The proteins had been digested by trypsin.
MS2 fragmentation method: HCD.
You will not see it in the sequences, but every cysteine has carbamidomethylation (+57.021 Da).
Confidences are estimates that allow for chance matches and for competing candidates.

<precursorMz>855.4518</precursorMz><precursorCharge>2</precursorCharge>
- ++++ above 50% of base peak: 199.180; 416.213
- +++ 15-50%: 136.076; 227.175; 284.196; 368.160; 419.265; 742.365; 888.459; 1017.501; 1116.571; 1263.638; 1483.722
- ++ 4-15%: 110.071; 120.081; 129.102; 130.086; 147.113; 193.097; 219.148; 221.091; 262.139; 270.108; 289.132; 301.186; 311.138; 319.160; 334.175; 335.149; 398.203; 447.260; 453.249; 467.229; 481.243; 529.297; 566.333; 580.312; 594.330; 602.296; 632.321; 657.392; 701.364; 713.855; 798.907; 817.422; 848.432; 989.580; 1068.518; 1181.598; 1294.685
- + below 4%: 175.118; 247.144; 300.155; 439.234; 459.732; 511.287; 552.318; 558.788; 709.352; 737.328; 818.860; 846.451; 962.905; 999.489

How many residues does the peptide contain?
It contains 15 residues.

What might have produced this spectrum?
IIGYFVEACKLPGDK, probability 99%

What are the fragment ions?
F immonium	120.081
y1-H2O	129.102
y1-NH3	130.086
Y immonium	136.076
y1	147.113
internal GY-CO	193.097
a2	199.180
internal FV-CO	219.148
internal GY	221.091
b2	227.175
internal FV	247.144
y2	262.139
internal PGD	270.108
b3	284.196
internal CK	289.132
internal VEA	300.155
internal YF	311.138
y3	319.160
internal IGY	334.175
internal GYF	368.160
y4-H2O	398.203
y4	416.213
a4	419.265
b4	447.260
internal GYFV	467.229
internal IGYF	481.243
y5-H2O	511.287
y5	529.297
y10^2+	558.788
a5	566.333
b5	594.330
y11^2+	632.321
y6	657.392
y12^2+	713.855
y13^2+	742.365
y14^2+	798.907
y7	817.422
prec-H2O^2+	846.451
y8	888.459
y9-H2O	999.489
y9	1017.501
y10	1116.571
b10	1181.598
y11	1263.638
b11	1294.685
y13	1483.722